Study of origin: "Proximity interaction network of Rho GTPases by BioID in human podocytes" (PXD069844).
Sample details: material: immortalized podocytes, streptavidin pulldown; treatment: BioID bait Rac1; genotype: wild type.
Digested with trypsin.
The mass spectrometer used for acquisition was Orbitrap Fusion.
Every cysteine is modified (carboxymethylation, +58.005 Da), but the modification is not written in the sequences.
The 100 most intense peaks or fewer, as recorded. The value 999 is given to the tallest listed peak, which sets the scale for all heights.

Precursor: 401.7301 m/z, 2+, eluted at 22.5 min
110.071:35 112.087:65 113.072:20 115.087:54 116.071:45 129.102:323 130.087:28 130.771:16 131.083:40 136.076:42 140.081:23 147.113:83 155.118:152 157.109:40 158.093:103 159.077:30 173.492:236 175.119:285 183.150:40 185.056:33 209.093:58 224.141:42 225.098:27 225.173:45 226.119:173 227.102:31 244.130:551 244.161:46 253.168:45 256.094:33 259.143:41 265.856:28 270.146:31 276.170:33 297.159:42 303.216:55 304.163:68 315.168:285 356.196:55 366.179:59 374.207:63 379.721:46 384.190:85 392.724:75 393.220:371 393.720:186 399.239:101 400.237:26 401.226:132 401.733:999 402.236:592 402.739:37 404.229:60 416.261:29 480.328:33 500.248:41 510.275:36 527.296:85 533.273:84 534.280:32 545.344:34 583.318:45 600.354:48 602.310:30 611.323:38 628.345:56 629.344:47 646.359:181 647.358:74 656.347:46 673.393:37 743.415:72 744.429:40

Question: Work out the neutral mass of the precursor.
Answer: 801.446 Da, which is the difference m/z − 1.00728 multiplied by 2.

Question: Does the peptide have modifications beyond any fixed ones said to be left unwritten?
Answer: The answer is no.

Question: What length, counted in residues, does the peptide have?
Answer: The peptide has 7 residues.

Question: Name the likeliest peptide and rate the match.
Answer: {"RIEGATR": "95%"}

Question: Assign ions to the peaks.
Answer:
- y1, 175.119
- y2, 276.170
- y4, 404.229
- y5, 533.273
- y6, 646.359
- b3, 399.239
- b5, 527.296
- b6, 628.345
- y1-H2O, 157.109
- y1-NH3, 158.093
- y2-NH3, 259.143
- y6-NH3 2+, 315.168
- b2-NH3, 253.168
- b5-NH3, 510.275
- b6-NH3, 611.323
- a6, 600.354
- precursor-H2O 2+, 392.724
- precursor-NH3 2+, 393.220
- precursor 2+, 401.733
- R-NH3 immonium, 112.087
- precursor-NH3 2+ 13C, 393.720
- precursor 2+ 13C, 402.236
- precursor 2+ 13C2, 402.739
- y5 13C, 534.280
- b6 13C, 629.344
- y6 13C, 647.358

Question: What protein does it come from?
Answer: CXXC-type zinc finger protein 1 (CXXC1, Q9P0U4), residues 522 to 528.

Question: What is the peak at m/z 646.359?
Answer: For m/z 646.359, the assignment is y6: the last 6 residues (IEGATR), charge 1+.